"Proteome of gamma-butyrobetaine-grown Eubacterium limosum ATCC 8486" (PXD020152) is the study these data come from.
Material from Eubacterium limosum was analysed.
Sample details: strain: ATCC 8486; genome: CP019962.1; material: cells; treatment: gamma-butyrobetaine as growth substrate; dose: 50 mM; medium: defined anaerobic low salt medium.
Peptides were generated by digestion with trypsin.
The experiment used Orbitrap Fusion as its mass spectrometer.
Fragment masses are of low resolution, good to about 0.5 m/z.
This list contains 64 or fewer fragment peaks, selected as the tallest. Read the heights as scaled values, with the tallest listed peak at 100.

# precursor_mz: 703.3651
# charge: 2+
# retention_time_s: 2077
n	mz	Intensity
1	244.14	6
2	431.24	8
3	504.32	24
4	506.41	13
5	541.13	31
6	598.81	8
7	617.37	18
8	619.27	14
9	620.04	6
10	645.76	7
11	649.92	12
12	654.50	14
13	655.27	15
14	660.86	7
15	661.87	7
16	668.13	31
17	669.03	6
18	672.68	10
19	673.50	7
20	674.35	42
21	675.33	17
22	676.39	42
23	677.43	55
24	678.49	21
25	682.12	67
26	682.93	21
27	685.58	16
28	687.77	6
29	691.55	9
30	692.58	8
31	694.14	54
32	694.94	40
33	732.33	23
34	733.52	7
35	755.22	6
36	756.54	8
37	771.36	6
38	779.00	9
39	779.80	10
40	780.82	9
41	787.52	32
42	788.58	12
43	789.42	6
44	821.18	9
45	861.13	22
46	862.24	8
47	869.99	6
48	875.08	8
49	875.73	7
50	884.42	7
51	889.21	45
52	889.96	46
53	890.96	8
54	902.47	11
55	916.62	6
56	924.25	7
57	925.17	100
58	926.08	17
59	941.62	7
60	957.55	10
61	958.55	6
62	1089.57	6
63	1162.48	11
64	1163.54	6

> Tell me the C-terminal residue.
Lysine (K).

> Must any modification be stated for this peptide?
No modifications to list.

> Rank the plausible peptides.
- MGEMGLIGLPYPK (99%)

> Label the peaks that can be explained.
y2 at 244.14, b4-18 at 431.24, y4 at 504.32, y5 at 617.37, b6 at 619.27, y6 at 674.35, y6+i at 675.33, precursor-18^2 at 694.14, b7 at 732.33, b7+i at 733.52, b8-18 at 771.36, y7 at 787.52, y7+i at 788.58, b8 at 789.42, b9-18 at 884.42, b9 at 902.47, y9 at 957.55, y9+i at 958.55, b11 at 1162.48, b11+i at 1163.54

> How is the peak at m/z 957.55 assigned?
The ion y9 accounts for m/z 957.55: the last 9 residues (GLIGLPYPK), charge 1+.

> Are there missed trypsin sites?
There are none.